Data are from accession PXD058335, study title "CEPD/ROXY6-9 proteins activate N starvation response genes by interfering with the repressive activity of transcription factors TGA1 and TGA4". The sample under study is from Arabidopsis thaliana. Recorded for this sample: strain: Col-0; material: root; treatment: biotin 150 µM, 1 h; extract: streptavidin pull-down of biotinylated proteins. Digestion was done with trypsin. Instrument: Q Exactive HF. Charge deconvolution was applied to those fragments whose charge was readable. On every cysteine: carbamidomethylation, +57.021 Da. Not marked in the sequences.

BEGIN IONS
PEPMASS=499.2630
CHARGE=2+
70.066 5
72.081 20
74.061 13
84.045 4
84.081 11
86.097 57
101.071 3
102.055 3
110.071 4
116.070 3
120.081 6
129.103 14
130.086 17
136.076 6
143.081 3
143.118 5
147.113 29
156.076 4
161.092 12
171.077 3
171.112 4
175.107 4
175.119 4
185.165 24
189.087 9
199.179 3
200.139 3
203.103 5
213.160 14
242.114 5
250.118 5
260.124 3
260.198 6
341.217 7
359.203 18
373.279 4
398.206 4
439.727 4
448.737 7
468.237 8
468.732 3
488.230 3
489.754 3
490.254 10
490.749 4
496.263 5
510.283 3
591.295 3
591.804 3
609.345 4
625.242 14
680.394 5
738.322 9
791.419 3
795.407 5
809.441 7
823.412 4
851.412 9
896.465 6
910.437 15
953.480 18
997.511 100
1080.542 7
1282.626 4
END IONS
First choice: TSEAVDILK with a sodium ion in place of a proton (+21.982 Da); the site is not settled (0.90)
Neutral mass: 996.511 Da
What each peak is: 72.081: V immonium, 74.061: a1, 84.045: E-H2O immonium, 84.081: K-NH3 immonium, 86.097: L/I immonium, 102.055: E immonium, 129.103: y1-H2O, 130.086: y1-NH3, 143.118: internal AV-CO, 147.113: y1, 161.092: a2, 171.077: b2-H2O, 171.112: internal AV, 189.087: b2, 260.198: y2, 373.279: y3, 439.727: y8-H2O²⁺, 448.737: y8²⁺, 488.230: b5, 490.254: precursor-H2O²⁺, 490.749: precursor-NH3²⁺, 510.283: y4, 625.242: b6, 680.394: y6, 738.322: b7, 791.419: y7-H2O, 809.441: y7, 823.412: a8, 851.412: b8, 896.465: y8, 997.511: precursor